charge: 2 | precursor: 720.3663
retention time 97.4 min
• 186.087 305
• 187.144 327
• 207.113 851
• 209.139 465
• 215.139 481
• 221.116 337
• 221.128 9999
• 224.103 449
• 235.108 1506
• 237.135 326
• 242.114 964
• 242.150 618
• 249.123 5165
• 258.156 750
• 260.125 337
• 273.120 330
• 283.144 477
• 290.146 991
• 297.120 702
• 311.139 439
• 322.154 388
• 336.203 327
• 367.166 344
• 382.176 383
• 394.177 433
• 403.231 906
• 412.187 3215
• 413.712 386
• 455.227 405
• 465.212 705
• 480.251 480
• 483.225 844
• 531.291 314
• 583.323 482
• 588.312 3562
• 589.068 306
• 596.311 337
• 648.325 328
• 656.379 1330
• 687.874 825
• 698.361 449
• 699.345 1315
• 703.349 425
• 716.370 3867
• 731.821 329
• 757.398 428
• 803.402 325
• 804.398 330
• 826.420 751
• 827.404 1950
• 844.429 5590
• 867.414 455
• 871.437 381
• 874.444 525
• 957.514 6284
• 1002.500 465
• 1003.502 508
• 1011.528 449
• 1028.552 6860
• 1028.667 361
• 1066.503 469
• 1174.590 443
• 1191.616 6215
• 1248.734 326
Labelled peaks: 186.087 (internal QG), 207.113 (internal YA-CO), 221.128 (a2), 235.108 (internal YA), 242.150 (internal LQ), 249.123 (b2), 273.120 (y2-NH3), 283.144 (internal FY-CO), 290.146 (y2), 311.139 (internal FY), 382.176 (internal FYA), 394.177 (b3-H2O), 403.231 (y3), 412.187 (b3), 413.712 (y7-H2O^2), 455.227 (a4), 465.212 (b4-H2O), 483.225 (b4), 531.291 (y4), 588.312 (y5), 596.311 (b5), 698.361 (y6-H2O), 699.345 (y6-NH3), 716.370 (y6), 826.420 (y7-H2O), 827.404 (y7-NH3), 844.429 (y7), 957.514 (y8), 1011.528 (y9-NH3), 1028.552 (y9), 1174.590 (y10-NH3), 1191.616 (y10)
Best candidate: TFYALQQGQLDR
Match confidence: 0.99
Modifications: none | Chemical formula: C64H98N18O20 | Share of listed intensity explained: 81% | Bonds covered: 9 of 11 | Protein: Alcohol dehydrogenase, iron-containing (CT1152, Q8KDA2) | Organism: Chlorobaculum tepidum | Observed mass: 1438.718 Da | Residues whose order the peaks leave open: T1-F2, D11-R12

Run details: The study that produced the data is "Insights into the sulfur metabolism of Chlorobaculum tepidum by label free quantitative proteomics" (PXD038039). The material is from Chlorobaculum tepidum TLS. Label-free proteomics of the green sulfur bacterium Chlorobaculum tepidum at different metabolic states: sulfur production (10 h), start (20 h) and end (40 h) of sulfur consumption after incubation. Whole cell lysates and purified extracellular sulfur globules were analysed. Conditions of this sample: material: whole cell lysate; time: 20 hours post incubation. Proteolytic enzyme: trypsin. The technique used to fragment the peptides was HCD.